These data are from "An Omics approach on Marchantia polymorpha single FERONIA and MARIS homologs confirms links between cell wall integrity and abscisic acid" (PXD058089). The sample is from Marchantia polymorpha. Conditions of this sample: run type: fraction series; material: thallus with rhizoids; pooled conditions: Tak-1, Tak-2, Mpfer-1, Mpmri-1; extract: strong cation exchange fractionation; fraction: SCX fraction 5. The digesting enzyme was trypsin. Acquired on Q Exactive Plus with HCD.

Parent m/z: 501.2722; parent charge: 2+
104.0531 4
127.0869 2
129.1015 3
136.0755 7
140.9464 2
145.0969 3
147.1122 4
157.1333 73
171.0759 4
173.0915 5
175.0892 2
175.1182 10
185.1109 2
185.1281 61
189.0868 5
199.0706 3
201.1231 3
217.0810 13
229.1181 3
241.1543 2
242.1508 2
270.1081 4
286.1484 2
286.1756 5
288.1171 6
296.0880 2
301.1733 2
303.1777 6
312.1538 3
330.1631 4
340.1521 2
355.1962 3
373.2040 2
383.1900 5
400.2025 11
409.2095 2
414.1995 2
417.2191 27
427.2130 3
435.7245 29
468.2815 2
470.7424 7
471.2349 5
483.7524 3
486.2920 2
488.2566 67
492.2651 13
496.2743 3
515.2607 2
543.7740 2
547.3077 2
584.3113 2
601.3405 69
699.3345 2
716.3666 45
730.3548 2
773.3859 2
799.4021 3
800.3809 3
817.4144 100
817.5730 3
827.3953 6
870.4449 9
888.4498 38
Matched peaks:
| m/z | ion |
|---|---|
| 175.12 | y1 +R |
| 303.18 | y2 +Q |
| 417.22 | y3 +N |
| 488.26 | y4 +A |
| 601.34 | y5 +L |
| 301.17 | y5^2+ |
| 716.37 | y6 +D |
| 817.41 | y7 +T |
| 409.21 | y7^2+ |
| 888.45 | y8 +A |
| 185.13 | b2 +LA |
| 286.18 | b3 +T |
| 286.15 | y2-NH3 |
| 471.23 | y4-NH3 |
| 584.31 | y5-NH3 |
| 699.33 | y6-NH3 |
| 799.40 | y7-H2O |
| 800.38 | y7-NH3 |
| 400.20 | y7-H2O^2+ |
| 870.44 | y8-H2O |
| 435.72 | y8-H2O^2+ |
| 383.19 | b4-H2O |
| 496.27 | b5-H2O |
| 157.13 | a2 |
| 492.27 | p-H2O^2+ |
| 145.10 | int(AT-CO) |
| 173.09 | int(AT) |
| 189.09 | int(TD-CO) |
| 199.07 | int(TD-H2O) |
| 201.12 | int(DL-CO) |
| 217.08 | int(TD) |
| 229.12 | int(DL) |
| 270.11 | int(ATD-H2O) |
| 288.12 | int(ATD) |
| 312.15 | int(TDL-H2O) |
| 330.16 | int(TDL) |
| 414.20 | int(DLAN) |
Assignment: LATDLANQR 0.99
Precursor mass error: -0.3 ppm; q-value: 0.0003; Order not shown by the fragments: none